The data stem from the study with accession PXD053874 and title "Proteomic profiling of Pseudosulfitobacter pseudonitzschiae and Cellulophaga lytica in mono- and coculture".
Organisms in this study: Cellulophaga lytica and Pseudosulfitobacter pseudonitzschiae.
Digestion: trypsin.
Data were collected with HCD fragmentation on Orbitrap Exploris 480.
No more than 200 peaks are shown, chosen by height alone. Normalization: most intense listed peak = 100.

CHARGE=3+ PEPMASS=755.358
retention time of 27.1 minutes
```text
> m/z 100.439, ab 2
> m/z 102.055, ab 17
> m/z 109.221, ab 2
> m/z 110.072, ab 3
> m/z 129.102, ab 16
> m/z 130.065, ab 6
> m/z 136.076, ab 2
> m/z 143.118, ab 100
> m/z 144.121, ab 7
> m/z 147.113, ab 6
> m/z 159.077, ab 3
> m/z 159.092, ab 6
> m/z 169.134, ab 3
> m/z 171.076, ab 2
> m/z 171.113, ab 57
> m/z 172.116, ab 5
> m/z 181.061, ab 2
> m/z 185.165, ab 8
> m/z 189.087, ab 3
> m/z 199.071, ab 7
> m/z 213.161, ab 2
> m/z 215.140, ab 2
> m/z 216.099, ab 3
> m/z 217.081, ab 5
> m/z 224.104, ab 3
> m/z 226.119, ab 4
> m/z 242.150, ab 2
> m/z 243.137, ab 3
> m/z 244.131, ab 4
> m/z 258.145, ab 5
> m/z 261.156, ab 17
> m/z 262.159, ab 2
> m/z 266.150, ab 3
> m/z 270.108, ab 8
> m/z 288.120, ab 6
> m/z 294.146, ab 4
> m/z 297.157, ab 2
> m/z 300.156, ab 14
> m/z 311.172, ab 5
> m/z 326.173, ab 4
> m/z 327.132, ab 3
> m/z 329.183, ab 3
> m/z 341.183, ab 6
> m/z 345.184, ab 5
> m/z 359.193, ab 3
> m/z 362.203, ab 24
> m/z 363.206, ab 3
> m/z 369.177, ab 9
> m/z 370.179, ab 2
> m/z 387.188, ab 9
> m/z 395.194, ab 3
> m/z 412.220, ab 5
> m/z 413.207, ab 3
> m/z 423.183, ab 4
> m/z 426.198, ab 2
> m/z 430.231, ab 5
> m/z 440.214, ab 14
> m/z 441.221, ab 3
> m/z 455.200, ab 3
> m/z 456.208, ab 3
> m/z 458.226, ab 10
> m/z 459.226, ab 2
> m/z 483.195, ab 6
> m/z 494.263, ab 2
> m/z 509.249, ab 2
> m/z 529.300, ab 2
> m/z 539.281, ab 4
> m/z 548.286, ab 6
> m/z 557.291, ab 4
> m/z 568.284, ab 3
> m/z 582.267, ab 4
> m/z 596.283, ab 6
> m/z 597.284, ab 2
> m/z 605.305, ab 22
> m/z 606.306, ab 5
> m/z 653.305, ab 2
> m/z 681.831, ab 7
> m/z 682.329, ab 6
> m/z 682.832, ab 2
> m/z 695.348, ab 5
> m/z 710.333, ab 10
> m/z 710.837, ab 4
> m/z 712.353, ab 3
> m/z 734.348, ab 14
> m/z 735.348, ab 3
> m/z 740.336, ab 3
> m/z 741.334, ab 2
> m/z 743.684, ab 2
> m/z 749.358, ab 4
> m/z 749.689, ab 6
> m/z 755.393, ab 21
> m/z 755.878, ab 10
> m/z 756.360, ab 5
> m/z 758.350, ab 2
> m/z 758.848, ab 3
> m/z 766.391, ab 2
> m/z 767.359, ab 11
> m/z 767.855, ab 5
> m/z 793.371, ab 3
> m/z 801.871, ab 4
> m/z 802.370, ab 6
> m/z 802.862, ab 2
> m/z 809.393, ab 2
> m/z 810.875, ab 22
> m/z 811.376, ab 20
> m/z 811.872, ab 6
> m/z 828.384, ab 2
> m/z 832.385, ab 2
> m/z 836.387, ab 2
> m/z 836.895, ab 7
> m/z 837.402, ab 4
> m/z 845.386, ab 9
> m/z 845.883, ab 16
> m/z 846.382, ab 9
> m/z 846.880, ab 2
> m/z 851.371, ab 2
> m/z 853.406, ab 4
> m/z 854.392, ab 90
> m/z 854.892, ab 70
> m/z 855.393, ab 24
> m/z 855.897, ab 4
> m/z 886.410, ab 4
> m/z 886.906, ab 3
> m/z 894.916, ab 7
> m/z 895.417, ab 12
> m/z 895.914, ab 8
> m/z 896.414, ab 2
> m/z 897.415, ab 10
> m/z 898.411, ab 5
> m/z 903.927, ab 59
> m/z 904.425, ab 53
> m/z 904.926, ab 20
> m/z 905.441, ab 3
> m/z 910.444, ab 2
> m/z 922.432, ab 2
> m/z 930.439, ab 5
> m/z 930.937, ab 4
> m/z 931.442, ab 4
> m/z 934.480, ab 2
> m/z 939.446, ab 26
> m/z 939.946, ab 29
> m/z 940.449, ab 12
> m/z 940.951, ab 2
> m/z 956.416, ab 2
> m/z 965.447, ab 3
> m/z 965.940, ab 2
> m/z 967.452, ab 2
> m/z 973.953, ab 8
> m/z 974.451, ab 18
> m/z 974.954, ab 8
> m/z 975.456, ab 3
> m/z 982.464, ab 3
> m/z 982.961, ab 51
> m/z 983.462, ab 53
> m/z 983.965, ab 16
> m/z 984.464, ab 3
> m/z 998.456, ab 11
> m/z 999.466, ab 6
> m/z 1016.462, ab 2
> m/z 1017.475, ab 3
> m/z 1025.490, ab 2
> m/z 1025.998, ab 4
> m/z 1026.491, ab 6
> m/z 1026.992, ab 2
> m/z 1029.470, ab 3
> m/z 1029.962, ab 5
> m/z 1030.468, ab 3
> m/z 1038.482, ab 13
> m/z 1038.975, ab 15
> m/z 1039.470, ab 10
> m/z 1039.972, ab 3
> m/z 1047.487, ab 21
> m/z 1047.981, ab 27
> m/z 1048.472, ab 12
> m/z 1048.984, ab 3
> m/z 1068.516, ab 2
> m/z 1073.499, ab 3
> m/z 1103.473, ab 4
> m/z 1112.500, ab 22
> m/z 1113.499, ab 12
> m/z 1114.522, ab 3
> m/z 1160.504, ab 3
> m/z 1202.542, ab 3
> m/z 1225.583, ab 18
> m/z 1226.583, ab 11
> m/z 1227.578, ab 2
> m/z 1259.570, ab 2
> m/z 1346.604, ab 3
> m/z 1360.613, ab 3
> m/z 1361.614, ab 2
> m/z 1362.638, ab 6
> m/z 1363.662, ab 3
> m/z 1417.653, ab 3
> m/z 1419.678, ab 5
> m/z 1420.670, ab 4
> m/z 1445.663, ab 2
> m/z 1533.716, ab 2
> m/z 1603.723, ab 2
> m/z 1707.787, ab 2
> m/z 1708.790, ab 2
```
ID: GLESAVSSNGHLNTYEGWTNK
Estimated probability: 99%
Molecular formula: C97H146N28O35
Share of listed intensity explained: 81%
Residues the ladder does not order: G1-L2
Fragment ions:
y1 147.11
y2 261.16
y3 362.20
y4 548.29
y5 605.31
y6 734.35
y7 897.42
y8 998.46
y9 1112.50
y10 1225.58
y11 1362.64
y11 2+ 681.83
y12 1419.68
y12 2+ 710.33
y13 1533.72
y13 2+ 767.36
y14 2+ 810.88
y15 1707.79
y15 2+ 854.39
y16 2+ 903.93
y17 2+ 939.45
y18 2+ 982.96
y19 2+ 1047.49
b2 171.11
b3 300.16
b4 387.19
b5 458.23
b6 557.29
y1-H2O 129.10
y2-NH3 244.13
y13-H2O 2+ 758.35
y13-NH3 2+ 758.85
y14-NH3 1603.72
y14-H2O 2+ 801.87
y14-NH3 2+ 802.37
y15-NH3 2+ 845.88
y16-H2O 2+ 894.92
y16-NH3 2+ 895.42
y17-H2O 2+ 930.44
y18-H2O 2+ 973.95
y18-NH3 2+ 974.45
y19-H2O 2+ 1038.48
b4-H2O 369.18
b5-H2O 440.21
b6-H2O 539.28
b9-NH3 828.38
a2 143.12
a4 359.19
a5 430.23
a6 529.30
p-H2O 3+ 749.36
internal SA 159.08
internal ES-CO 189.09
internal ES-H2O 199.07
internal NT 216.10
internal ES 217.08
internal SAV 258.15
internal ESA-H2O 270.11
internal ESA 288.12
internal LNT-H2O 311.17
internal LNT 329.18
immonium E 102.06
immonium H 110.07
immonium Y 136.08
immonium W 159.09
a2 isotope 144.12
b2 isotope 172.12
y2 isotope 262.16
y3 isotope 363.21
b4-H2O isotope 370.18
b5-H2O isotope 441.22
b5 isotope 459.23
y5 isotope 606.31
y11 2+ isotope 682.33
y11 2+ 2nd isotope 682.83
y12 2+ isotope 710.84
y6 isotope 735.35
p-H2O 3+ isotope 749.69
y13 2+ isotope 767.86
y14 2+ isotope 811.38
y14 2+ 2nd isotope 811.87
y15-NH3 2+ isotope 846.38
y15-NH3 2+ 2nd isotope 846.88
y15 2+ isotope 854.89
y15 2+ 2nd isotope 855.39
y15 2+ 3rd isotope 855.90
y16-NH3 2+ isotope 895.91
y16-NH3 2+ 2nd isotope 896.41
y7 isotope 898.41
y16 2+ isotope 904.43
y16 2+ 2nd isotope 904.93
y17-H2O 2+ isotope 930.94
y17-H2O 2+ 2nd isotope 931.44
y17 2+ isotope 939.95
y17 2+ 2nd isotope 940.45
y17 2+ 3rd isotope 940.95
y18-NH3 2+ isotope 974.95
y18-NH3 2+ 2nd isotope 975.46
y18 2+ isotope 983.46
y18 2+ 2nd isotope 983.97
y18 2+ 3rd isotope 984.46
y8 isotope 999.47
y19-H2O 2+ isotope 1038.98
y19-H2O 2+ 2nd isotope 1039.47
y19-H2O 2+ 3rd isotope 1039.97
y19 2+ isotope 1047.98
y9 isotope 1113.50
y10 isotope 1226.58
y10 2nd isotope 1227.58
y12 isotope 1420.67
y15 isotope 1708.79